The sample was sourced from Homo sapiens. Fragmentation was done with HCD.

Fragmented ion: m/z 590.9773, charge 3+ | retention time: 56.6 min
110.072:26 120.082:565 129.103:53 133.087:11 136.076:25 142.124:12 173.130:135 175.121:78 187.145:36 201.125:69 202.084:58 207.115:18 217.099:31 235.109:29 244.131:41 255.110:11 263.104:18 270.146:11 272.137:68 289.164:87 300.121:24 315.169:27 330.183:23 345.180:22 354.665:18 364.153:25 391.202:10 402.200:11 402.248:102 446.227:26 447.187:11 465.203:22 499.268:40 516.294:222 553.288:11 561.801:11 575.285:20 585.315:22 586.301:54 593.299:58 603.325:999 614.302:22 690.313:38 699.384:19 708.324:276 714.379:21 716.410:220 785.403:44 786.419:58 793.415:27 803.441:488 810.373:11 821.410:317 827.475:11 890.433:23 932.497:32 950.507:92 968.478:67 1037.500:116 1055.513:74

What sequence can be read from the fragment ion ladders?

The neutral mass is 1769.910 Da for the 3+ precursor at m/z 590.9773.

y ions read from the C-terminal end; the starting point is water plus a proton (19.018):
y1 175.121: +156.103 = R
y2 289.164: +114.043 = N
y3 402.248: +113.084 = L/I
y4 516.294: +114.046 = N
y5 603.325: +87.031 = S
y6 716.410: +113.085 = L/I
y7 803.441: +87.031 = S
y8 950.507: +147.066 = F
Interval from the last y ion to the full peptide (MH+): 820.41 = residues not identified by this step

Reading from the N-terminal end, the b series starts at a proton (1.007):
b2 244.131: +243.124 = a gap consistent with D + K, or R + S
b3 345.180: +101.049 = T
b4 446.227: +101.047 = T
b5 593.299: +147.072 = F
b6 708.324: +115.025 = D
b7 821.410: +113.086 = L/I
b8 968.478: +147.068 = F
b9 1055.513: +87.035 = S

Combined: (243.124 Da)TTFDLFSLSNLNR. These steps give only the mass of each gap. L = Leu or Ile.

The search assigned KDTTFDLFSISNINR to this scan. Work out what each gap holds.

Gap 243.124 -> KD (243.122)
Peptide mass: 1769.895 Da (calculated).

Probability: 99%
Interpreted peaks: 175.121 -> y1, 289.164 -> y2, 402.248 -> y3, 516.294 -> y4, 603.325 -> y5, 716.410 -> y6, 803.441 -> y7, 950.507 -> y8, 244.131 -> b2, 345.180 -> b3, 446.227 -> b4, 593.299 -> b5, 708.324 -> b6, 354.665 -> b6^2, 821.410 -> b7, 968.478 -> b8, 1055.513 -> b9, 272.137 -> y2-17, 499.268 -> y4-17, 585.315 -> y5-18, 586.301 -> y5-17, 699.384 -> y6-17, 786.419 -> y7-17, 932.497 -> y8-18, 575.285 -> b5-18, 690.313 -> b6-18, 402.200 -> b7-18^2, 1037.500 -> b9-18, 793.415 -> a7, 173.130 -> int(SI-28), 201.125 -> int(SI), 202.084 -> int(SN), 207.115 -> int(FS-28), 217.099 -> int(FS-18), 235.109 -> int(FS), 263.104 -> int(FD), 315.169 -> int(ISN), 364.153 -> int(TFD), 465.203 -> int(DTTF), 120.082 -> imm F